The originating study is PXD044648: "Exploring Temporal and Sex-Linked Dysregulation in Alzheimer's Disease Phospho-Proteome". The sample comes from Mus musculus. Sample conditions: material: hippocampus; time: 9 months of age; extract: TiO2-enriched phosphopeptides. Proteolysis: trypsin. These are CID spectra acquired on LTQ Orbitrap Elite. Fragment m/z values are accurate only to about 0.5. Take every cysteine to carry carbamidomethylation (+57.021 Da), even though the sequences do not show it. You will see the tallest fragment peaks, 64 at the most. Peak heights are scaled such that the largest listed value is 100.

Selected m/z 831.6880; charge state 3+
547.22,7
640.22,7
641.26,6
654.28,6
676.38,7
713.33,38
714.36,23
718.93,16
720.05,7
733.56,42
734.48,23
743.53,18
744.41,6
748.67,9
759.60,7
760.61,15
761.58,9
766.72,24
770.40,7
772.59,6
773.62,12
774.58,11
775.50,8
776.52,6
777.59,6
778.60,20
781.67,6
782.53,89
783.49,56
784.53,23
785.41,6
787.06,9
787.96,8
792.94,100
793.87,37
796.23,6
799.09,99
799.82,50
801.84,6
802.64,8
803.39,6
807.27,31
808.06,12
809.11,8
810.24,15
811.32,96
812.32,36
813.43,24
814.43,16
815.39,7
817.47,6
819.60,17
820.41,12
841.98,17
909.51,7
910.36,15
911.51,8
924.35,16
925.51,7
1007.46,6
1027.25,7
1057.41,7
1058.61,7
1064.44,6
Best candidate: VKAS[Phospho]PITNDGEDEFVPS[Phospho]DGLDK
Estimated probability: 85%
Alternatives: other (15%)
Modifications: phosphorylation on S4 and phosphorylation on S17
Precursor error: +1.0 ppm
Intensity explained: 31%
Protein: DNA topoisomerase 2-beta (Top2b, Q64511)
Residues the ladder does not order: V1-I6, T7-N8, D9-D12, P16-S17, D18-K22
Annotated peaks: 547.22 y5; 654.28 b12^2; 676.38 b6; 713.33 y7-H3PO4; 718.93 b13^2; 743.53 b14-H3PO4^2; 799.09 precursor-H3PO4^3; 801.84 y14^2; 811.32 y7; 812.32 y7 isotope; 841.98 b15^2; 909.51 y16^2; 910.36 y8; 911.51 y8 isotope; 1057.41 y9